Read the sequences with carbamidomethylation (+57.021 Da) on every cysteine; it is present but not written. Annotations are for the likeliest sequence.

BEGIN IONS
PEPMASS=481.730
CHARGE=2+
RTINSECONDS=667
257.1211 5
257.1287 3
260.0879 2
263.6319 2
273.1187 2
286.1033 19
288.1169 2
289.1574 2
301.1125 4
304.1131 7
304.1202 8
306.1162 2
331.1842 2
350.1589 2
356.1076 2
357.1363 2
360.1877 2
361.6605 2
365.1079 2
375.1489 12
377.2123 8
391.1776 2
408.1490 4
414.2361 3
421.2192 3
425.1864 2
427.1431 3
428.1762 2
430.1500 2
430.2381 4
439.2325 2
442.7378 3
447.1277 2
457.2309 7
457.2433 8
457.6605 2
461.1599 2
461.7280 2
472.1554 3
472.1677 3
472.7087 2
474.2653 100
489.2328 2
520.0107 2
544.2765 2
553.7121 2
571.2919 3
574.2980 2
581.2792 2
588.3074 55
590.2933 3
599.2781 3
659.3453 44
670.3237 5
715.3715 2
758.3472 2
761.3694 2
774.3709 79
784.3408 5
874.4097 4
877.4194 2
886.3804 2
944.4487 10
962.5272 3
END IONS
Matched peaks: y3+ 377.2123, y4+ 474.2653, y5+ 588.3074, y6+ 659.3453, y7+ 774.3709, b3+ 304.1131, b4+ 375.1489, y3-NH3+ 360.1877, y4-NH3+ 457.2433, b3-H2O+ 286.1033, b4-H2O+ 357.1363, b5-NH3+ 472.1677, internal-TDA 288.1169, internal-DAN 301.1125
Putative IDs: {"STDANPTTR": "almost certain"}
Mods: none
Bond coverage: 5 of 8
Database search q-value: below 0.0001
From protein: Phosphoesterase (CCNA_01190, A0A0H3C7I9)
Residues: 429-437
Protein's organism: Caulobacter vibrioides
Neutral mass: 961.445 Da

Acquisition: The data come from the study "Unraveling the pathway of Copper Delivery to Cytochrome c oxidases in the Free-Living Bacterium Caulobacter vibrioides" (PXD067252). Organism(s): Caulobacter vibrioides NA1000. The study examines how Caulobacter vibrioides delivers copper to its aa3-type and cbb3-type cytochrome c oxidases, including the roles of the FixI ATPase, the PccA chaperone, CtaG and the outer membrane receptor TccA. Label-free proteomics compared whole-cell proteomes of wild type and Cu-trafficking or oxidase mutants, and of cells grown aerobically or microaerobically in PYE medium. Experimental condition: strain: NA1000; material: whole cells. Peptides were generated by digestion with trypsin. MS instrument: timsTOF Pro.